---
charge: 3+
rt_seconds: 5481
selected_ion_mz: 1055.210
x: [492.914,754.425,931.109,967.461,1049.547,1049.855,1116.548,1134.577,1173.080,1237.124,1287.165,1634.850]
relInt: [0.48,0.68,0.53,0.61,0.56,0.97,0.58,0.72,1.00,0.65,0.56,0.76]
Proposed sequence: TTELFVKNEVTPLIESIDQHDHENVKK (low, 60%)
Observed mass: 3162.608 Da
Annotated peaks: y6 = 754.43 | precursor-17(3+) = 1049.55 | y9-18 = 1116.55 | y9 = 1134.58 | y20(2+) = 1173.08 | y21(2+) = 1237.12

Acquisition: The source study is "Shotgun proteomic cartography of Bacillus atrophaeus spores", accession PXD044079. Taxon: Bacillus atrophaeus ATCC 9372. Conditions of this sample: strain: ATCC 9372; material: spores; extract: SDS-PAGE single band, trypsin digest. Cleavage enzyme: trypsin. Instrument: Q Exactive HF.